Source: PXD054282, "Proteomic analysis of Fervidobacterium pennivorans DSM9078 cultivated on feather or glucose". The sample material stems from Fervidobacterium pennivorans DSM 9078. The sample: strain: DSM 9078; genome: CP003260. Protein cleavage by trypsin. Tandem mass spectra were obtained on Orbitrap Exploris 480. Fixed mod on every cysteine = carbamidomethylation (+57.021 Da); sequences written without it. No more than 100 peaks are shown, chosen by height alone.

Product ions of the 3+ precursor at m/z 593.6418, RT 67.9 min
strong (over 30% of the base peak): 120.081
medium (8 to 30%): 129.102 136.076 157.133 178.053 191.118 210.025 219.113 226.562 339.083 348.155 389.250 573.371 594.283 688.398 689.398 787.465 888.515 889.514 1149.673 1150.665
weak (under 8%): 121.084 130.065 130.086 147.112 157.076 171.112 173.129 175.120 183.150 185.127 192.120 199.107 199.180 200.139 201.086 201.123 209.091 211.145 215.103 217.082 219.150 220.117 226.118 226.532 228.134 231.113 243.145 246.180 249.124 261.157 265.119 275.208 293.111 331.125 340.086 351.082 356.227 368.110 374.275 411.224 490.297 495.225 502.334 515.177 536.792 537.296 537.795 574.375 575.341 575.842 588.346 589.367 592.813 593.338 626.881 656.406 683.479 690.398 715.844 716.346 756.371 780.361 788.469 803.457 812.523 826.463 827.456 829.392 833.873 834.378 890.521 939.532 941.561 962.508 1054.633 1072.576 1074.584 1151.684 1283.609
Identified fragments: 147.112: y1, 246.180: y2, 656.406: y6, 803.457: y7, 356.227: b3, 829.392: b7, 129.102: y1-H2O, 130.086: y1-NH3, 120.081: b2-H2O 2+, 411.224: PLEA internal
What it could be:
* KQVPSCEFFPLEAVK (30%)
Measured neutral mass: 1777.904 Da